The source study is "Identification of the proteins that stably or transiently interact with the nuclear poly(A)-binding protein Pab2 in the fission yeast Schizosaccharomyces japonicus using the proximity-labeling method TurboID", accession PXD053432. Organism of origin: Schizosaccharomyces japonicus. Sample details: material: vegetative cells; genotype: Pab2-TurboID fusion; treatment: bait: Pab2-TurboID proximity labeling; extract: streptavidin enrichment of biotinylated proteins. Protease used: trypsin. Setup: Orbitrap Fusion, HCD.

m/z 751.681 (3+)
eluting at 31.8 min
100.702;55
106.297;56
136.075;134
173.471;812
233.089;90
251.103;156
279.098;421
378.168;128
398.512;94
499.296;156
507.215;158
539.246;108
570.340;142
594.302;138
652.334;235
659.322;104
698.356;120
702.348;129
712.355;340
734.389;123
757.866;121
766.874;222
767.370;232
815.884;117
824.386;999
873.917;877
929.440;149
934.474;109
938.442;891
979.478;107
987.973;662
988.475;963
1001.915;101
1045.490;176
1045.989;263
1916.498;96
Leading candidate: YDVEVDEESPRPGQQTFEK (confidence 99%)
Theoretical neutral mass: 2252.0233 Da
Backbone bonds with an ion: 10 of 18
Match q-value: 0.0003
Source protein: Phosphotransferase (hxk1, B6K6J9)
Protein positions: 285-303
Organism: Schizosaccharomyces japonicus
Measured neutral mass: 2252.021 Da
Order not shown by the fragments: E8-S9, P10-R11, P12-Q14, Q15-K19
Identified fragments:
136.08	imm Y
251.10	a2
279.10	b2
378.17	b3
507.22	b4
594.30	y10++
652.33	y5
702.35	y12++
757.87	y13-H2O++
766.87	y13++
767.37	y13++ isotope
815.88	y14-NH3++
824.39	y14++
873.92	y15++
929.44	y16-H2O++
934.47	y8
938.44	y16++
979.48	y17-NH3++
987.97	y17++
988.48	y17++ isotope
1045.49	y18++
1045.99	y18++ isotope